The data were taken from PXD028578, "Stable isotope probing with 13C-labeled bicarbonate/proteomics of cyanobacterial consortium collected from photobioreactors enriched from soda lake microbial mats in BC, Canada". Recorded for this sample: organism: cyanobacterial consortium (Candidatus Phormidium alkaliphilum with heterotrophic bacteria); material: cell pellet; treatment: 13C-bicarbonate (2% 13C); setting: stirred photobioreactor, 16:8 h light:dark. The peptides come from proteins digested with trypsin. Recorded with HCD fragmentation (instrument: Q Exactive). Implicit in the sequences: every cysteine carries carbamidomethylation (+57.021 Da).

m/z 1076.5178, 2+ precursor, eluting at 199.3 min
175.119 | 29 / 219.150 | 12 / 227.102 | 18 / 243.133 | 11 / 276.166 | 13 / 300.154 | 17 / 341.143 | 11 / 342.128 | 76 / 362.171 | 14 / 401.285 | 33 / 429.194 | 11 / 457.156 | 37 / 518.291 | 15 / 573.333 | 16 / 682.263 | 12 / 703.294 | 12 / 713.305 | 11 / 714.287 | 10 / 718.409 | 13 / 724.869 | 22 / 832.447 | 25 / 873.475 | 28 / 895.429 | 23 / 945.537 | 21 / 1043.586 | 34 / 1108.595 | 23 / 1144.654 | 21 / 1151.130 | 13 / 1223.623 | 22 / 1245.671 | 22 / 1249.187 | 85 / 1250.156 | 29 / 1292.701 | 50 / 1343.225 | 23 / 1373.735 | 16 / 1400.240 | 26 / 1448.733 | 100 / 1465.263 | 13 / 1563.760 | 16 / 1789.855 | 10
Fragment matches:
y1: 175.119
y2: 276.166
y4: 518.291
y6: 718.409
y7: 832.447
y8: 945.537
y9: 1108.595
y10: 1223.623
b3: 362.171
b6: 703.294
a2: 219.150
int DPE: 342.128
int DPED: 457.156
Best candidate: VFDPEDPEDYLNSLEITR (prob. 90%)
Chemical formula: C95H142N22O35
Error: +9.4 ppm
Stretches of unproven order: V1-D3, P4-D6, P7-E8, S13-L14, E15-I16